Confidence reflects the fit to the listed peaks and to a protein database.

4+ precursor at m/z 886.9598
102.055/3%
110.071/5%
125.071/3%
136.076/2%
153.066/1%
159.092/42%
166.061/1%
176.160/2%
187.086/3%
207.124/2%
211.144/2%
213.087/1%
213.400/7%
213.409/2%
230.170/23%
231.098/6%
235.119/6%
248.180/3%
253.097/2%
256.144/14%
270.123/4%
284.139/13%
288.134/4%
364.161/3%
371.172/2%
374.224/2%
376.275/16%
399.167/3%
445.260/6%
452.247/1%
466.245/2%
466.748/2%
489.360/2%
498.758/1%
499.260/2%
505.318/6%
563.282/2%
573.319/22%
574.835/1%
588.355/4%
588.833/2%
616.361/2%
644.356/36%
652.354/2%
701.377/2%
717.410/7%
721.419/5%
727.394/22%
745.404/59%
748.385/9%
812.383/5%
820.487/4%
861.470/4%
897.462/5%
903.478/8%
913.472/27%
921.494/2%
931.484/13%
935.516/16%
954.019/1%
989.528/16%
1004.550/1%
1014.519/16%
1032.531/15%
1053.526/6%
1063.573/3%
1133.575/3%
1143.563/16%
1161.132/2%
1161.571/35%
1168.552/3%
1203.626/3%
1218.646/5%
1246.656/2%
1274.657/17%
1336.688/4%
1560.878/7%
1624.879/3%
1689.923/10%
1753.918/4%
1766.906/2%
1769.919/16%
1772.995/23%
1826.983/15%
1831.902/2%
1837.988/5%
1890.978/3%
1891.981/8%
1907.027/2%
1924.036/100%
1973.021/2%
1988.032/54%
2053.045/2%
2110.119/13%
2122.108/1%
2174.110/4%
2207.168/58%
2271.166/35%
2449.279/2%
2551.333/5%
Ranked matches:
1. (tmt)-SGAQATWTELPWPHEK(tmt)VDGALC(cam)M(ox)EK(tmt), 99%
Mods: a TMT 6/10/11-plex tag on the N-terminus, a TMT 6/10/11-plex tag on K16, carbamidomethylation on C22, oxidation on M23 and a TMT 6/10/11-plex tag on K25
Elemental formula: C149[13C]12H249N36[15N]3O46S2
Calculated mass: 3543.8099 Da
Explained intensity: 85%
Backbone bonds with an ion: 21 of 24
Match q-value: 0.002
From protein: Hemopexin (HPX, P02790)
Protein positions: 387-411
Species: Homo sapiens
Marked peaks: 102.055 imm(E), 110.071 imm(H), 159.092 imm(W), 207.124 int. PH-CO, 211.144 int. LP, 213.087 int. TE-H2O, 230.170 intact tag, 231.098 int. TE, 235.119 int. PH, 256.144 int. PW-CO, 270.123 int. TW-H2O, 284.139 int. PW, 288.134 int. TW, 364.161 int. PHE, 374.224 b2, 376.275 y1, 445.260 b3, 498.758 y6^2+, 499.260 y6^2+ isotope, 505.318 y2, 573.319 b4, 588.355 y3-CH4SO, 616.361 a5, 644.356 b5, 652.354 y3, 717.410 a6, 721.419 int. PHEK(tmt), 727.394 b6-H2O, 745.404 b6, 748.385 y4-CH4SO, 812.383 y4, 820.487 int. PHEK(tmt)V, 861.470 y5-CH4SO, 913.472 b7-H2O, 931.484 b7, 935.516 int. PHEK(tmt)VD, 989.528 y7-CH4SO, 1004.550 int. PWPHEK(tmt), 1014.519 b8-H2O, 1032.531 b8, 1053.526 y7, 1133.575 a9, 1143.563 b9-H2O, 1161.571 b9, 1168.552 y8, 1203.626 y9-CH4SO, 1246.656 b18^2+, 1274.657 b10, 1560.878 y10-CH4SO, 1624.879 y10, 1689.923 y11-CH4SO, 1753.918 y11, 1826.983 y12-CH4SO, 1890.978 y12, 1924.036 y13-CH4SO, 1988.032 y13, 2110.119 y14-CH4SO, 2174.110 y14, 2207.168 y15-CH4SO, 2271.166 y15, 2449.279 y17-CH4SO

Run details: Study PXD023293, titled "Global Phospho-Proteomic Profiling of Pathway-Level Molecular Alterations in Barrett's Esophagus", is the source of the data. The analysed material came from Homo sapiens. Recorded for this sample: material: esophageal biopsy; multiplexed: Barrett's esophagus, paired adjacent normal and non-Barrett's control biopsies. Proteolysis: trypsin. MS instrument: Q Exactive HF-X. Fragments with a clear isotope pattern were recalculated as singly charged ions.